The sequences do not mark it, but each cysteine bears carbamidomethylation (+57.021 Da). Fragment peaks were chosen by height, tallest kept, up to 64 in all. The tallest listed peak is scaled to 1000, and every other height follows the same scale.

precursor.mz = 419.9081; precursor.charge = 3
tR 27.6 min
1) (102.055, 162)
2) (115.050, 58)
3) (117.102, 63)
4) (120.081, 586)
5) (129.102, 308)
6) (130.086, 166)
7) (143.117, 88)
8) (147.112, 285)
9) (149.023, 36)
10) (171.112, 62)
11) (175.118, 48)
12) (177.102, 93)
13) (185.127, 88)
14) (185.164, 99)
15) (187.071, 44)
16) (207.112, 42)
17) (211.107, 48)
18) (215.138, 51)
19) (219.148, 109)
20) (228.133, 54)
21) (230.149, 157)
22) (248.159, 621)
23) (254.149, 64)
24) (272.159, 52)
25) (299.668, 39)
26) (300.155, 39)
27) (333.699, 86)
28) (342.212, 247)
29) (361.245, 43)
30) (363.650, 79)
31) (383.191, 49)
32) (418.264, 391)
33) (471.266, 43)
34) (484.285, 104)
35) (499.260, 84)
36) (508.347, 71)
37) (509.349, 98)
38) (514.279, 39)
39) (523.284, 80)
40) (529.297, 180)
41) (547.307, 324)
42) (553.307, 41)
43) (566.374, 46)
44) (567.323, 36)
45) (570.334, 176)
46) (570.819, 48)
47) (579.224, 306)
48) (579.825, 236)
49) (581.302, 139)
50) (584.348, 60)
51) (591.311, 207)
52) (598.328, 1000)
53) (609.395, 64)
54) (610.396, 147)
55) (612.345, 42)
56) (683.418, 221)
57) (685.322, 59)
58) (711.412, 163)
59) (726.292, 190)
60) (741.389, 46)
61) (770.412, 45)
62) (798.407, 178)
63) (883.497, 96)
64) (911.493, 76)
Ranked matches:
1) VLRDNIQ(deam)GITK - 0.99
Elemental formula: C54H96N16O18 | Calculated monoisotopic mass: 1256.7089 Da | Share of listed intensity explained: 59% | Measured neutral mass: 1256.702 Da | Order not fixed by the main ion series: R3-D4
Ions assigned: y1 (147.112); y2 (248.159); y3 (361.245); y4 (418.264); y5 (547.307); y9 2+ (523.284); y10 2+ (579.825); b4 (484.285); b5 (598.328); b5 2+ (299.668); b6 (711.412); y1-H2O (129.102); y1-NH3 (130.086); y2-H2O (230.149); y5-H2O (529.297); y9-H2O 2+ (514.279); y10-H2O 2+ (570.819); b5-NH3 (581.302); a2 (185.164); a5 (570.334); a6 (683.418); internal GI-CO (143.117); internal GI (171.112); internal Q(deam)G (187.071); internal IT (215.138); internal NI (228.133); internal GIT-H2O (254.149); internal GIT (272.159); internal IQ(deam)G (300.155); internal LRDN (499.260)

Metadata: In terms of species, the sample is from Homo sapiens. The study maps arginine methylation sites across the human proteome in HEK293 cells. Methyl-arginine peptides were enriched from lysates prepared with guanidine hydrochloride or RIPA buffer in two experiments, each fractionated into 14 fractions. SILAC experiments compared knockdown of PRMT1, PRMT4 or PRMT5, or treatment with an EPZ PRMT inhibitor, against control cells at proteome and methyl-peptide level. Peptides were produced with trypsin as the protease. Tandem mass spectra were obtained by HCD.